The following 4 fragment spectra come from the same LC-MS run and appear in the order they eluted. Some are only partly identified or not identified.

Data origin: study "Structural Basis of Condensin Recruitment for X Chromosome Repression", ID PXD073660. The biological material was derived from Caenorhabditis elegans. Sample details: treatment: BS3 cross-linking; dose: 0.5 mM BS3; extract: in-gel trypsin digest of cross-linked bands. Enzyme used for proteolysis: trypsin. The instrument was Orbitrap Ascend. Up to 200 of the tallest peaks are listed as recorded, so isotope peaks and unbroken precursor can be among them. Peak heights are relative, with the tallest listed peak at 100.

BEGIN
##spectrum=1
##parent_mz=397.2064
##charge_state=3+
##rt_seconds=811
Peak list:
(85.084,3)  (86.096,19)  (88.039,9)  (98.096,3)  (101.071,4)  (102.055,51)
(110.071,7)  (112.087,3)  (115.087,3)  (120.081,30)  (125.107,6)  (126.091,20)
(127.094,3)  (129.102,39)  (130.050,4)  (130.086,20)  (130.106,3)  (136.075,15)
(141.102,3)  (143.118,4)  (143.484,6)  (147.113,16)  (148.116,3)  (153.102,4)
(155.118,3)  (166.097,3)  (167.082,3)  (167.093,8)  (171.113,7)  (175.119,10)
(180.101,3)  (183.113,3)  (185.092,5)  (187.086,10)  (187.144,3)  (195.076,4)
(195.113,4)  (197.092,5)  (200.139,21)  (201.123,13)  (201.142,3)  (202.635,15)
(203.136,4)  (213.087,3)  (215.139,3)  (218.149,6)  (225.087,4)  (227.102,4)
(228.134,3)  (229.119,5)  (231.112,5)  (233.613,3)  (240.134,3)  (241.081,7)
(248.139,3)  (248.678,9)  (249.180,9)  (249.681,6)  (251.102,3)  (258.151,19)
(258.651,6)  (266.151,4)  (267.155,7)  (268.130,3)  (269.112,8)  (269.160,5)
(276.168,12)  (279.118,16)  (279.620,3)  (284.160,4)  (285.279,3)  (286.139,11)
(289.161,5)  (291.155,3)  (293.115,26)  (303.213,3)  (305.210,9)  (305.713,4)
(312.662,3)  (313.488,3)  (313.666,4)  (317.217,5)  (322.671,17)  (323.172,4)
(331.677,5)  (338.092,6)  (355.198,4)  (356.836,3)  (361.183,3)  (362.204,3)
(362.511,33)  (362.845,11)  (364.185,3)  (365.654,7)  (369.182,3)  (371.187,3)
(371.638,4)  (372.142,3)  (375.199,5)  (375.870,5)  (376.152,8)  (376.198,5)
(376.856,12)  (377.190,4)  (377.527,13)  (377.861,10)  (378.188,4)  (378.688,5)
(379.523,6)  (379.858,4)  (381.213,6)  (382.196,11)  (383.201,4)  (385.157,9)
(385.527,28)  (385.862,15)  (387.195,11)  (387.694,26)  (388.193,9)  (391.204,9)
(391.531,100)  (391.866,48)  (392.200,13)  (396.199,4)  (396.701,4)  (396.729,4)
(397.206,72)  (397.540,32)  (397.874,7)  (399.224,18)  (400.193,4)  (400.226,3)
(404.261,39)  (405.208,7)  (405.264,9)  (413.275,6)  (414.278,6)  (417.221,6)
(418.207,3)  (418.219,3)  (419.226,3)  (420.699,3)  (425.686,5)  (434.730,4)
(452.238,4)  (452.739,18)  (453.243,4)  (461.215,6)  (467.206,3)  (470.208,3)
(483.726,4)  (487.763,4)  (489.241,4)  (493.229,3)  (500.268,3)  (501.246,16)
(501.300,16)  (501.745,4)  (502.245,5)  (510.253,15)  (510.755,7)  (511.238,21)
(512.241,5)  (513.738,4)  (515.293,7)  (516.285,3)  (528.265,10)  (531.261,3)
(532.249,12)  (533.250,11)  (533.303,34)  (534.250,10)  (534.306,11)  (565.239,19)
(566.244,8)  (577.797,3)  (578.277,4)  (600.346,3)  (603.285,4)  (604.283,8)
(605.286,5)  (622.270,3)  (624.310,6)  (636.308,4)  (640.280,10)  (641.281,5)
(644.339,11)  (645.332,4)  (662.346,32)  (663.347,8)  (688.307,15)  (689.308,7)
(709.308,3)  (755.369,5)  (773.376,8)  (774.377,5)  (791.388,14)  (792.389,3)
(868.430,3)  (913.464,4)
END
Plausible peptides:
1. (+42.01)-KDLEEETRK (probable, 90%)
Peaks accounted for: 86.096 -> Imm-L/I, 88.039 -> Imm-D, 102.055 -> Imm-E, 112.087 -> Imm-R-17, 129.102 -> y1-18, 130.086 -> y1-17, 130.106 -> y1-18 isotope, 143.118 -> a1, 147.113 -> y1, 148.116 -> y1 isotope, 171.113 -> b1, 201.123 -> internal-DL-28, 202.635 -> y3^2, 203.136 -> y3^2 isotope, 229.119 -> internal-DL, 258.151 -> y4-18^2, 258.651 -> y4-18^2 isotope, 267.155 -> y4^2, 268.130 -> b2-18, 269.112 -> b2-17, 286.139 -> b2, 303.213 -> y2, 322.671 -> y5-18^2, 323.172 -> y5-18^2 isotope, 331.677 -> y5^2, 381.213 -> b3-18, 382.196 -> b3-17, 383.201 -> b3-17 isotope, 387.195 -> y6-18^2, 391.204 -> parent-18^3, 391.531 -> parent-17^3, 391.866 -> parent-17^3 isotope, 392.200 -> parent-17^3 2nd isotope, 397.206 -> parent^3, 397.540 -> parent^3 isotope, 397.874 -> parent^3 2nd isotope, 399.224 -> b3, 400.226 -> b3 isotope, 404.261 -> y3, 405.264 -> y3 isotope, 452.739 -> y7^2, 453.243 -> y7^2 isotope, 500.268 -> a4, 501.246 -> y8-18^2, 501.745 -> y8-18^2 isotope, 510.253 -> y8^2, 510.755 -> y8^2 isotope, 511.238 -> b4-17, 512.241 -> b4-17 isotope, 513.738 -> b8-17^2, 515.293 -> y4-18, 528.265 -> b4, 533.303 -> y4, 534.306 -> y4 isotope, 640.280 -> b5-17, 641.281 -> b5-17 isotope, 644.339 -> y5-18, 662.346 -> y5, 663.347 -> y5 isotope, 773.376 -> y6-18, 774.377 -> y6-18 isotope, 791.388 -> y6, 792.389 -> y6 isotope

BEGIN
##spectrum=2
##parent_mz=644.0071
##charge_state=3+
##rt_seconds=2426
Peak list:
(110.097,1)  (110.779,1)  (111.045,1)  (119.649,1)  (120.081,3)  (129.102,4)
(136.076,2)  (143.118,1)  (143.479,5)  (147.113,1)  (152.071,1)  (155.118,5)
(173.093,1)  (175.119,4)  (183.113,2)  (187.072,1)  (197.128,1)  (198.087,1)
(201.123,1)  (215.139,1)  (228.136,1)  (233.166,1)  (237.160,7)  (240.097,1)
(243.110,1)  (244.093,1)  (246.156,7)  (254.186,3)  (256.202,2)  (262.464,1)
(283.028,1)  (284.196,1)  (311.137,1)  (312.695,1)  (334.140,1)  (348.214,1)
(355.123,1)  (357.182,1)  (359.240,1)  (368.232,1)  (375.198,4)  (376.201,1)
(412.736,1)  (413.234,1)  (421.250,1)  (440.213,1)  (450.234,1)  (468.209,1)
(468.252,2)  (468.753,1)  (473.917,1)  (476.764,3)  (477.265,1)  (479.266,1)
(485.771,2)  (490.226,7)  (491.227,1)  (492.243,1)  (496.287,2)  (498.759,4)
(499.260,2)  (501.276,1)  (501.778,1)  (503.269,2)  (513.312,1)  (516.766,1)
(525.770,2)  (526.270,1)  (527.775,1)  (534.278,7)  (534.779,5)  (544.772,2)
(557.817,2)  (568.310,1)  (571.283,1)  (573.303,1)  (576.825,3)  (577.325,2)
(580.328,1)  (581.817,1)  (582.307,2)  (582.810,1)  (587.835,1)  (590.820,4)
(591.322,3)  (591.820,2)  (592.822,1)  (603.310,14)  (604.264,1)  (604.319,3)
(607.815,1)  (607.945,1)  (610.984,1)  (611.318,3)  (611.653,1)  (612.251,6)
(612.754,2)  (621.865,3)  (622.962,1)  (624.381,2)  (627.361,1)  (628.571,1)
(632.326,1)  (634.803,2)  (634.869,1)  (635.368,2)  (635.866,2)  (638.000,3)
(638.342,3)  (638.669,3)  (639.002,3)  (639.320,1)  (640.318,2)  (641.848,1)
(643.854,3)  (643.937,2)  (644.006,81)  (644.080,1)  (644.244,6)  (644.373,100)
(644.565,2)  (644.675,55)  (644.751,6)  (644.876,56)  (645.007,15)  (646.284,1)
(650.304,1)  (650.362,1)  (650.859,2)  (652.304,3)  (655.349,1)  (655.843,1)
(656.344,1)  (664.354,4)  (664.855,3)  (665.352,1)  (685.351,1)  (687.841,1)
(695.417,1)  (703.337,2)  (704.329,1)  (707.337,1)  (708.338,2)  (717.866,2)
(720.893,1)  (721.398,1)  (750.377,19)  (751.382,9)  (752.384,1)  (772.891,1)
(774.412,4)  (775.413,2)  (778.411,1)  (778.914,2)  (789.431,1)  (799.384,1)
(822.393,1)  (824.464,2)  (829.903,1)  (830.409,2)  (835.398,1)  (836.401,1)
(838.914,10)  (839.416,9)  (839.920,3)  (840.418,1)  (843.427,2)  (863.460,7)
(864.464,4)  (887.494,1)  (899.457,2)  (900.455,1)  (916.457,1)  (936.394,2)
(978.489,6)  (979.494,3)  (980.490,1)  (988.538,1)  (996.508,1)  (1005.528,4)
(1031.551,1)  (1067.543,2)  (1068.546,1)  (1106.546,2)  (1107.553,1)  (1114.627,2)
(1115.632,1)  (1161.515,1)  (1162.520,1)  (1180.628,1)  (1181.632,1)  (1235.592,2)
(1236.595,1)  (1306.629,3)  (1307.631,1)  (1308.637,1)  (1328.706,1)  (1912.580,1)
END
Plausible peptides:
1. (+26.02)-VKNQKAEQDLFIDEAR (probable, 85%)
2. other (outside chance, 15%)
Peaks accounted for: 120.081 -> Imm-F, 175.119 -> y1, 237.160 -> b2-17, 243.110 -> internal-NQ, 244.093 -> internal-QD, 246.156 -> y2, 254.186 -> b2, 312.695 -> b5^2, 348.214 -> b6^2, 368.232 -> b3, 375.198 -> y3, 376.201 -> y3 isotope, 412.736 -> b7^2, 413.234 -> b7^2 isotope, 468.252 -> b8-17^2, 468.753 -> b8-17^2 isotope, 476.764 -> b8^2, 477.265 -> b8^2 isotope, 479.266 -> b4-17, 490.226 -> y4, 491.227 -> y4 isotope, 496.287 -> b4, 525.770 -> b9-17^2, 526.270 -> b9-17^2 isotope, 534.278 -> b9^2, 534.779 -> b9^2 isotope, 544.772 -> y9-18^2, 581.817 -> b10-18^2, 582.307 -> b10-17^2, 582.810 -> b10-17^2 isotope, 590.820 -> b10^2, 591.322 -> b10^2 isotope, 591.820 -> b10^2 2nd isotope, 603.310 -> y5, 604.319 -> y5 isotope, 624.381 -> b5, 638.000 -> parent-18^3, 644.006 -> parent^3, 655.349 -> b11-18^2, 664.354 -> b11^2, 664.855 -> b11^2 isotope, 665.352 -> b11^2 2nd isotope, 695.417 -> b6, 717.866 -> y12^2, 720.893 -> b12^2, 721.398 -> b12^2 isotope, 750.377 -> y6, 751.382 -> y6 isotope, 752.384 -> y6 2nd isotope, 772.891 -> y13-18^2, 778.411 -> b13^2, 778.914 -> b13^2 isotope, 824.464 -> b7, 829.903 -> y14-18^2, 830.409 -> y14-17^2, 838.914 -> y14^2, 839.416 -> y14^2 isotope, 839.920 -> y14^2 2nd isotope, 840.418 -> y14^2 3rd isotope, 863.460 -> y7, 864.464 -> y7 isotope, 978.489 -> y8, 979.494 -> y8 isotope, 980.490 -> y8 2nd isotope, 1067.543 -> b9, 1068.546 -> b9 isotope, 1106.546 -> y9, 1107.553 -> y9 isotope, 1180.628 -> b10, 1181.632 -> b10 isotope, 1235.592 -> y10, 1236.595 -> y10 isotope, 1306.629 -> y11, 1307.631 -> y11 isotope, 1308.637 -> y11 2nd isotope

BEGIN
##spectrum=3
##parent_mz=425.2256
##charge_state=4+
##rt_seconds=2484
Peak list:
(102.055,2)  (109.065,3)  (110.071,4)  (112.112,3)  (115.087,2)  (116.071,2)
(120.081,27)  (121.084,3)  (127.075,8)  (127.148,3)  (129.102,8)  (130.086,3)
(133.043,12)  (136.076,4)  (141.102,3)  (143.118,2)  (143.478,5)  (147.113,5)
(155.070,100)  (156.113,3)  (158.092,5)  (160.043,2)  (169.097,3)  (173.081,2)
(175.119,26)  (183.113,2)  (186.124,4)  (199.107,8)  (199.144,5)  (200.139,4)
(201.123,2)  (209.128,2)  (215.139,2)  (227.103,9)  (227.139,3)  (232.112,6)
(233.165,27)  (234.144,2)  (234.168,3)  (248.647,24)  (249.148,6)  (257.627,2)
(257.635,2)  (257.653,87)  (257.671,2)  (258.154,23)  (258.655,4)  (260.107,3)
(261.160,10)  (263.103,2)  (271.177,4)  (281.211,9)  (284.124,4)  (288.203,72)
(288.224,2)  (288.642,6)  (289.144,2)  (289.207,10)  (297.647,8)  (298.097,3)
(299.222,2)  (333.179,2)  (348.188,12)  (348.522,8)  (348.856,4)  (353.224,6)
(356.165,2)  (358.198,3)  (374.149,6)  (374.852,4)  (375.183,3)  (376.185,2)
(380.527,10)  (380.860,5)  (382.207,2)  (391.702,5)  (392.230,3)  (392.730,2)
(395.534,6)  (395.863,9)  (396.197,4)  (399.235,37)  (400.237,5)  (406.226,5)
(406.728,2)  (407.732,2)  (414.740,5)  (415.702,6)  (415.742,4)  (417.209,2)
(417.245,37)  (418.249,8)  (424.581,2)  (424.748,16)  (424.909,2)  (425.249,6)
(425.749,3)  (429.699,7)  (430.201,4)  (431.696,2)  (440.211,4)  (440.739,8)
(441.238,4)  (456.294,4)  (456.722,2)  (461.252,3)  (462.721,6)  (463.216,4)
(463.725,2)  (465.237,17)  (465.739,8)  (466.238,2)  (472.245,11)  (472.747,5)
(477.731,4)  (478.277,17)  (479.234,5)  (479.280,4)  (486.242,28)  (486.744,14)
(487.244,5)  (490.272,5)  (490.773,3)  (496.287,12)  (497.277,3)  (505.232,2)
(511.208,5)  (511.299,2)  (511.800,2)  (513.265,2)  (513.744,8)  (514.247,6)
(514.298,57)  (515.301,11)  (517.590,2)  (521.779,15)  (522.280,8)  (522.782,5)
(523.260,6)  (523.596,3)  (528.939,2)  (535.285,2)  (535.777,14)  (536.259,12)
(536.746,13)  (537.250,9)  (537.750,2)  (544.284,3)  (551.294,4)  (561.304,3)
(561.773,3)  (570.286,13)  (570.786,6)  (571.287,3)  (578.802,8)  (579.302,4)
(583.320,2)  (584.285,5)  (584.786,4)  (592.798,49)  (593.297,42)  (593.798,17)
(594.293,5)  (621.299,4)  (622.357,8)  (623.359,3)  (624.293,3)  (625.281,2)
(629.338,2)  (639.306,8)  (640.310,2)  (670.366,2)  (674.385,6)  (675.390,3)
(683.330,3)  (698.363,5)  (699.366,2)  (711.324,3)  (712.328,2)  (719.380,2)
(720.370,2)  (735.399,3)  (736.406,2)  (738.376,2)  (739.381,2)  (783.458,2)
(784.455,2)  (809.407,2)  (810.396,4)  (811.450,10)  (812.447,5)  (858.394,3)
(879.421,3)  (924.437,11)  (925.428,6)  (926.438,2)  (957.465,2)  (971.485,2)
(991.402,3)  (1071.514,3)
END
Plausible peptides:
1. LFDK(+57.02)IHC(+57.02)VNPEIR (outside chance, 30%)
2. (+57.02)-LFDKIHC(+57.02)VNPEIR (outside chance, 30%)
3. LFD(+57.02)KIHC(+57.02)VNPEIR (outside chance, 10%)
4. other (outside chance, 30%)
The site of the modification is ambiguous.
Peaks accounted for (best match): 102.055 -> Imm-E, 110.071 -> Imm-H, 120.081 -> Imm-F, 121.084 -> Imm-F isotope, 133.043 -> Imm-C(cam), 158.092 -> y1-17, 175.119 -> y1, 199.107 -> internal-PE-28, 209.128 -> y3^2, 227.103 -> internal-PE, 232.112 -> internal-C(+57.02)V-28, 233.165 -> a2, 234.168 -> a2 isotope, 248.647 -> y4-18^2, 249.148 -> y4-18^2 isotope, 257.653 -> y4^2, 258.154 -> y4^2 isotope, 258.655 -> y4^2 2nd isotope, 260.107 -> internal-C(+57.02)V, 261.160 -> b2, 263.103 -> internal-FD, 271.177 -> y2-17, 288.203 -> y2, 298.097 -> internal-HC(+57.02), 348.188 -> a3, 374.149 -> internal-C(+57.02)VN, 395.534 -> b9^3, 399.235 -> y3-18, 400.237 -> y3-18 isotope, 406.226 -> b6^2, 406.728 -> b6^2 isotope, 417.245 -> y3, 418.249 -> y3 isotope, 440.211 -> internal-VNPE, 477.731 -> b7-17^2, 486.242 -> b7^2, 486.744 -> b7^2 isotope, 487.244 -> b7^2 2nd isotope, 496.287 -> y4-18, 497.277 -> y4-17, 511.208 -> internal-HC(+57.02)VN, 514.298 -> y4, 515.301 -> y4 isotope, 528.939 -> y12^3, 535.777 -> b8^2, 551.294 -> internal-DK(+57.02)IH, 561.304 -> b4, 584.285 -> b9-17^2, 584.786 -> b9-17^2 isotope, 592.798 -> b9^2, 593.297 -> b9^2 isotope, 593.798 -> b9^2 2nd isotope, 674.385 -> b5, 675.390 -> b5 isotope, 811.450 -> b6, 812.447 -> b6 isotope, 971.485 -> b7

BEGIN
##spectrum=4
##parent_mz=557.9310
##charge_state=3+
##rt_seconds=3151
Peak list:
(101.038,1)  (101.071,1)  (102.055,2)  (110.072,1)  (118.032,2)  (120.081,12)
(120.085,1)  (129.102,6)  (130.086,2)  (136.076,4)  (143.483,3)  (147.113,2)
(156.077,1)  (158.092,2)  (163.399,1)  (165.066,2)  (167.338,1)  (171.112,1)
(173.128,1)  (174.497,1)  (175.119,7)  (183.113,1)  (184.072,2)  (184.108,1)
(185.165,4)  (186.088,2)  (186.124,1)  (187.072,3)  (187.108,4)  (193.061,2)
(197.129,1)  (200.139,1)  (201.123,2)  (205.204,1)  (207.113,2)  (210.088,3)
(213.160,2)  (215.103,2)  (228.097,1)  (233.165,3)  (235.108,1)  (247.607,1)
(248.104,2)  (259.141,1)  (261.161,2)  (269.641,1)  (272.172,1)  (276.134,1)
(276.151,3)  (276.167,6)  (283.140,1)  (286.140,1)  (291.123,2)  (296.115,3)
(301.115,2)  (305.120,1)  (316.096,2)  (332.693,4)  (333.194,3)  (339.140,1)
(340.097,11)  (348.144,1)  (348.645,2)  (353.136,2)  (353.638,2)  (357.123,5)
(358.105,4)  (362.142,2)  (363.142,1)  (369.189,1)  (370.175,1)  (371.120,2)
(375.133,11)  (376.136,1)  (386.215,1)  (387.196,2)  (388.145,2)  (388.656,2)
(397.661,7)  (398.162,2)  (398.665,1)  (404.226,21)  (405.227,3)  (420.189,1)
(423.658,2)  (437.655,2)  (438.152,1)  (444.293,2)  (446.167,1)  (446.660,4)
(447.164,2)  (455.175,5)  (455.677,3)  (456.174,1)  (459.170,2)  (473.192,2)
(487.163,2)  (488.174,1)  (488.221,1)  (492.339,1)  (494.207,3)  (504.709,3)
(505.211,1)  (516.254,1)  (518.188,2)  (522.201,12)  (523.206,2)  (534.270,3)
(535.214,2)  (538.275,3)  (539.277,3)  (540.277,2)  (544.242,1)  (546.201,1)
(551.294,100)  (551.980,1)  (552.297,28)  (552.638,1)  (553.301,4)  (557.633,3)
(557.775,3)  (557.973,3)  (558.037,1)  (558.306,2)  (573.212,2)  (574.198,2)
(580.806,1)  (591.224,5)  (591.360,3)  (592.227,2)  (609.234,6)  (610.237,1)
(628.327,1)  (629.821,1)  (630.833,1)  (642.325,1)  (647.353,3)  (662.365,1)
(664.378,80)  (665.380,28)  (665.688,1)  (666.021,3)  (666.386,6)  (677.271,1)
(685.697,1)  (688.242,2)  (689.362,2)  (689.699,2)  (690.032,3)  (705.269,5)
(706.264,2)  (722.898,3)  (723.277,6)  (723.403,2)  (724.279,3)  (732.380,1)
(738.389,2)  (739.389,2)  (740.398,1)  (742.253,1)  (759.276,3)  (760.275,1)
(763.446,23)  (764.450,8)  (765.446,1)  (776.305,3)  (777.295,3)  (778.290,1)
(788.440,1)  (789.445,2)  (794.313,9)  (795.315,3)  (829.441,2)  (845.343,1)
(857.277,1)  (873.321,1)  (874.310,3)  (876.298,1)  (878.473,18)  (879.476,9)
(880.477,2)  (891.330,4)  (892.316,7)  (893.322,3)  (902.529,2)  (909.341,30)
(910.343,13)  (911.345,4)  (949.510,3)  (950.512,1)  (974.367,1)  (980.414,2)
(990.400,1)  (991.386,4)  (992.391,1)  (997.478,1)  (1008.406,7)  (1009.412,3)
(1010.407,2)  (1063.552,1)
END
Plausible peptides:
1. (+42.01)-QGM(+15.99)FSNADVLFQTR (probable, 85%)
2. other (outside chance, 15%)
Peaks accounted for: 101.071 -> Imm-Q, 120.081 -> Imm-F, 158.092 -> y1-17, 175.119 -> y1, 185.165 -> internal-VL-28, 186.088 -> internal-NA, 187.072 -> internal-AD, 187.108 -> internal-DV-28, 207.113 -> internal-FS-28, 210.088 -> b2-18, 213.160 -> internal-VL, 215.103 -> internal-DV, 228.097 -> b2, 233.165 -> internal-LF-28, 235.108 -> internal-FS, 259.141 -> y2-17, 261.161 -> internal-LF, 276.134 -> internal-FQ, 276.151 -> y4^2, 276.167 -> y2, 286.140 -> internal-ADV, 301.115 -> internal-NAD, 332.693 -> y5^2, 333.194 -> y5^2 isotope, 357.123 -> b3-18, 358.105 -> b3-17, 375.133 -> b3, 376.136 -> b3 isotope, 386.215 -> y3-18, 387.196 -> y3-17, 388.145 -> internal-SNAD, 404.226 -> y3, 405.227 -> y3 isotope, 420.189 -> internal-FSNA, 494.207 -> a4, 522.201 -> b4, 523.206 -> b4 isotope, 534.270 -> y4-17, 551.294 -> y4, 552.297 -> y4 isotope, 553.301 -> y4 2nd isotope, 591.224 -> b5-18, 592.227 -> b5-18 isotope, 609.234 -> b5, 610.237 -> b5 isotope, 647.353 -> y5-17, 664.378 -> y5, 665.380 -> y5 isotope, 666.386 -> y5 2nd isotope, 705.269 -> b6-18, 723.277 -> b6, 724.279 -> b6 isotope, 763.446 -> y6, 764.450 -> y6 isotope, 765.446 -> y6 2nd isotope, 776.305 -> b7-18, 777.295 -> b7-17, 794.313 -> b7, 795.315 -> b7 isotope, 845.343 -> b8-64, 878.473 -> y7, 879.476 -> y7 isotope, 880.477 -> y7 2nd isotope, 891.330 -> b8-18, 892.316 -> b8-17, 893.322 -> b8-17 isotope, 909.341 -> b8, 910.343 -> b8 isotope, 911.345 -> b8 2nd isotope, 949.510 -> y8, 950.512 -> y8 isotope, 980.414 -> a9, 990.400 -> b9-18, 991.386 -> b9-17, 992.391 -> b9-17 isotope, 1008.406 -> b9, 1009.412 -> b9 isotope, 1010.407 -> b9 2nd isotope, 1063.552 -> y9